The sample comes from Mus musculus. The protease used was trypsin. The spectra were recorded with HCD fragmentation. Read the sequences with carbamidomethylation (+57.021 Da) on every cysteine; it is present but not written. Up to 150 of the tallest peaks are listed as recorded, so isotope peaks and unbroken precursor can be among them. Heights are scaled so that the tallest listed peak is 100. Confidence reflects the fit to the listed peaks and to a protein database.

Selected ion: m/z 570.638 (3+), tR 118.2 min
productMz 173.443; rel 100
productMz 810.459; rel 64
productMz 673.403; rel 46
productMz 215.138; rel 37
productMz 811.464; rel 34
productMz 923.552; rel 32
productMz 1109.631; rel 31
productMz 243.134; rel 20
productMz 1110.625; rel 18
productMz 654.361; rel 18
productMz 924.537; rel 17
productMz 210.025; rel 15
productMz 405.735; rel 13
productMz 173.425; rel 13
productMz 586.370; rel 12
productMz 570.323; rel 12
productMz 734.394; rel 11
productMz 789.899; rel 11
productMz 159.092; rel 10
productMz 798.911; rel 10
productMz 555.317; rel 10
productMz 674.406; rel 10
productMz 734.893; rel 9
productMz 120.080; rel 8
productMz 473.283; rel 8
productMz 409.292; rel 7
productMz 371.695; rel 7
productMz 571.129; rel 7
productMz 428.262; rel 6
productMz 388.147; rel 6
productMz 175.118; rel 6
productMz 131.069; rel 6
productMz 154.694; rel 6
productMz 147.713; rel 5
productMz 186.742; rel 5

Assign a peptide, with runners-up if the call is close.
LEGDSVWLHSLLANR - 99%

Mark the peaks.
159.092 immonium W, 175.118 y(1), 215.138 a(2), 243.134 b(2), 405.735 y(7)^2, 473.283 y(4), 555.317 y(9)^2, 586.370 y(5), 673.403 y(6), 674.406 y(6)+i, 734.394 y(13)^2, 734.893 y(13)^2+i, 789.899 y(14)-H2O^2, 798.911 y(14)^2, 810.459 y(7), 811.464 y(7)+i, 923.552 y(8), 1109.631 y(9), 1110.625 y(9)+i